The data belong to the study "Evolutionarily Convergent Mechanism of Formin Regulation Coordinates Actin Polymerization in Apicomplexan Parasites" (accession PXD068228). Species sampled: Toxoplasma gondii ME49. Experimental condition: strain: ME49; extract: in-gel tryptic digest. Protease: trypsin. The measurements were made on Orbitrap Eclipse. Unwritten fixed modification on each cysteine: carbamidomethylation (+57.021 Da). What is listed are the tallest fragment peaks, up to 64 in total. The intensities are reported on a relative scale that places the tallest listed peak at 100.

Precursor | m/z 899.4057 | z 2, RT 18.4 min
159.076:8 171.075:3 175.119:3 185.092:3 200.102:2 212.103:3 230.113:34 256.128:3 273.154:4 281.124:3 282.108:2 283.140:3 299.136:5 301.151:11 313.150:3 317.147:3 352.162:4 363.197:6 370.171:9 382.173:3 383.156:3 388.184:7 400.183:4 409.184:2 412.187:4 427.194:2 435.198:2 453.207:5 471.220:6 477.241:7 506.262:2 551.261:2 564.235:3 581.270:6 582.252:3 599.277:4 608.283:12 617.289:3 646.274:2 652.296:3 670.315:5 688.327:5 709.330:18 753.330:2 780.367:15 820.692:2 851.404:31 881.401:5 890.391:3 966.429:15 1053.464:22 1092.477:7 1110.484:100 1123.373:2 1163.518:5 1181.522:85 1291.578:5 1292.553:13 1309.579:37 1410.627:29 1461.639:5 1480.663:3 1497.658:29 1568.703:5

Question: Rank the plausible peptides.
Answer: TGAASTQAGSDAATMNSTR (confident)

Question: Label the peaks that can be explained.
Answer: b2 159.076, y1 175.119, QA internal 200.102, b3-H2O 212.103, b3 230.113, a4 273.154, b4-H2O 283.140, STQ-H2O internal 299.136, b4 301.151, STQ internal 317.147, y3 363.197, b5-H2O 370.171, b5 388.184, b6-H2O 471.220, y4 477.241, b7-H2O 599.277, y5 608.283, b7 617.289, b8-H2O 670.315, b8 688.327, y6 709.330, y7 780.367, y8 851.404, y9 966.429, y10 1053.464, y11-H2O 1092.477, y11 1110.484, y12-H2O 1163.518, y12 1181.522, y13-H2O 1291.578, y13-NH3 1292.553, y13 1309.579, y14 1410.627, y15 1497.658, y16 1568.703

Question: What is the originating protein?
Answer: Splicing factor U2AF family SnRNP auxilary factor large subunit, RRM domain-containing protein (TGME49_319850, A0A125YLN8), residues 246 to 264.

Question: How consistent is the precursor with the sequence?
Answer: The calculated m/z equals 899.4052; accordingly, the error equals +0.5 ppm.

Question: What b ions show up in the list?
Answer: b2, b3, b4, b5, b7 and b8.